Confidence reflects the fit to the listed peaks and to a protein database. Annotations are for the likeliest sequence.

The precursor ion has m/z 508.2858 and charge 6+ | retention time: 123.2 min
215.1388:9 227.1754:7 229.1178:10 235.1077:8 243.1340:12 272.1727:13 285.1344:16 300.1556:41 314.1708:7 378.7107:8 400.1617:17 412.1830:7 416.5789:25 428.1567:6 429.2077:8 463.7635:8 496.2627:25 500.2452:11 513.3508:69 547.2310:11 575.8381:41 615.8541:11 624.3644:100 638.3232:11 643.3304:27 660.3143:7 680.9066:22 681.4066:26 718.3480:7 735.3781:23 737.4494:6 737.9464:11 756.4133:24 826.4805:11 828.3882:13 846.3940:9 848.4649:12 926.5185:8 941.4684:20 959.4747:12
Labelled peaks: y(11)++ = 624.3644, y(4)+ = 513.3508, y(10)++ = 575.8381, int. ALD = 300.1556, y(12)++ 13C = 681.4066, y(11)+++ = 416.5789, y(12)++ = 680.9066, b(10)-H2O+ = 941.4684, b(6)-H2O++ = 285.1344, b(9)-H2O+ = 828.3882, int. LE = 243.1340, b(10)+ = 959.4747, int. PARPTD = 638.3232, b(5)+ = 500.2452, y(7)+ = 826.4805, y(13)++ 13C = 737.9464, y(11)-NH3++ = 615.8541, int. LD = 229.1178, int. TL = 215.1388, b(9)+ = 846.3940, b(4)+ = 429.2077, int. LL = 227.1754, int. LEA = 314.1708, b(4)-NH3+ = 412.1830, y(13)++ = 737.4494
Match: KEGNASGTTLLEALDAILPPARPTDKPLR (90%)
Theoretical neutral mass: 3043.6666 Da
Share of listed intensity explained: 72%
Neutral mass: 3043.671 Da
Order not fixed by the main ion series: K1-N4, S6-T9, L11-A16, P20-R22, P23-D25, K26-R29
Likely interfering peptide: FHDFLGNSWGILFSHPR (4+, m/z 508.26): y(2)+ = 272.1727, b(3)+ = 400.1617, y(4)+ = 496.2627, b(4)+ = 547.2310, y(5)+ = 643.3304, b(5)+ = 660.3143, y(6)+ = 756.4133, y(8)+ = 926.5185

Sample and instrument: The biological source of the sample is Dicentrarchus labrax. European seabass juveniles were fed plant-based diets with four dietary methionine levels (0.77%, 1%, 1.36% and 1.66% w/w; 1% is the reference diet) for 85 days in triplicate tanks. Liver proteomes of three fish per tank (nine per diet) were compared by label-free shotgun proteomics to assess the hepatic response to methionine supplementation. Conditions of this sample: material: liver; time: 85 days of feeding. The sample was digested using trypsin. Instrument | Q Exactive.